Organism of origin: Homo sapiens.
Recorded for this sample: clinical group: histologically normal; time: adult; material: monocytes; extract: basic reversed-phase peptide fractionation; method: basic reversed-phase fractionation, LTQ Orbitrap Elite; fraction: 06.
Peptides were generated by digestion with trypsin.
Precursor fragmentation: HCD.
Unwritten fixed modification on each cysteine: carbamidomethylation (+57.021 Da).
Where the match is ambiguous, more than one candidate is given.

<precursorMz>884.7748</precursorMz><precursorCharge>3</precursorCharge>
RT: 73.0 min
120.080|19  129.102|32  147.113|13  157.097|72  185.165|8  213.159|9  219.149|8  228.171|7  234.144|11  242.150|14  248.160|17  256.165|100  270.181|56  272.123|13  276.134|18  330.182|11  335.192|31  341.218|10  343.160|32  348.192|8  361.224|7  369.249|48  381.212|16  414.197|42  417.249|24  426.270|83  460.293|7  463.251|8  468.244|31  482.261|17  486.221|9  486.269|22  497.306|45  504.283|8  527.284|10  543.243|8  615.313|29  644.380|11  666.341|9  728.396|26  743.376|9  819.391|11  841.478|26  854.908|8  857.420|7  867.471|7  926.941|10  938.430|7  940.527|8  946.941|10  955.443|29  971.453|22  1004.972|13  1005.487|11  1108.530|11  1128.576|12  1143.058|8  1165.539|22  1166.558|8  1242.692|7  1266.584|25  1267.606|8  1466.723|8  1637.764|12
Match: [Carbamyl]-LVLGAFVGGSAGNSLTGHNNNFFSTK (confidence 0.99)
Mods: carbamylation on the N-terminus
Calculated monoisotopic mass: 2651.3092 Da
Bonds covered: 19 of 25
Protein: Ficolin-1 (FCN1, O00602)
Species: Homo sapiens
Measured neutral mass: 2651.303 Da
Annotated peaks: imm. F (120.080), a1 (129.102), y1 (147.113), b1 (157.097), VL-CO internal (185.165), VL internal (213.159), a2 (228.171), LGA internal (242.150), y2 (248.160), b2 (256.165), VLG internal (270.181), GAF internal (276.134), y3 (335.192), VLGA internal (341.218), b3 (369.249), b4 (426.270), y4 (482.261), b5 (497.306), b6 (644.380), y6 (743.376), y15++ (819.391), y16++ (854.908), y7 (857.420), y18++ (926.941), y19++ (955.443), y8 (971.453), y20++ (1004.972), y10 (1165.539), y11 (1266.584), y15 (1637.764)